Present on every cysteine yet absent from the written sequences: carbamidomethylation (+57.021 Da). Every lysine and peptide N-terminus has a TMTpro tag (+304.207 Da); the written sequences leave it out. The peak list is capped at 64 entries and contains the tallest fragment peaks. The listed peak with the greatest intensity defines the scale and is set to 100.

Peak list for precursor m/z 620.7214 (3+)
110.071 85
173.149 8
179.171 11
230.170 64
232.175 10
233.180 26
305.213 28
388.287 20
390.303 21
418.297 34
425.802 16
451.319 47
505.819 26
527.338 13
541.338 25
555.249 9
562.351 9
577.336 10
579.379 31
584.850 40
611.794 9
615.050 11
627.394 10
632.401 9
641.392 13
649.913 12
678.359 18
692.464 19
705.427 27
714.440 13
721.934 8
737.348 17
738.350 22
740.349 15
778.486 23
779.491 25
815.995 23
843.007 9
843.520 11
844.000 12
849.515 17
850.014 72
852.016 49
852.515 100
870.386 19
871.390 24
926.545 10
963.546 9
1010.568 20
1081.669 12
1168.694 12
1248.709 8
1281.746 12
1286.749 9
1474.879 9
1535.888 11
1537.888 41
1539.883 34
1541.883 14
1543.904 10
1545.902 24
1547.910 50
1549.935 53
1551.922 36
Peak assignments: 451.319 is y1+, 579.379 is y2+, 692.464 is y3+, 779.491 is y4+, 1010.568 is y6+, 721.934 is y7++, 418.297 is b1+, 425.802 is b2++, 505.819 is b3++, 1081.669 is b4+, 541.338 is b4++, 1168.694 is b5+, 584.850 is b5++, 641.392 is b6++, 705.427 is b7++, 562.351 is y2-NH3+, 390.303 is a1+, 615.050 is precursor-NH3+++, 305.213 is tag ion
Top hit: LKCASLQK
Conf.: very high
Modified residues: only the fixed ones
Formula: C64[13C]21H149N15[15N]6O21S
Calculated monoisotopic mass: 1859.1484 Da
Mass error: -3.3 ppm
Backbone bonds with an ion: 7 of 7
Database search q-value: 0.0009
Source protein: Albumin (ALB, P02768)
Neutral mass: 1859.142 Da
Residues the ladder does not order: none

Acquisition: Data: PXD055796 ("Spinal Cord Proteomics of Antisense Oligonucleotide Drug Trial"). The sample was obtained from Homo sapiens. The sample: run type: fraction series; material: spinal cord tissue; extract: high-pH reversed-phase peptide fraction; fraction: 43. Digestion was done with trypsin. Data were collected with HCD fragmentation on Orbitrap Astral.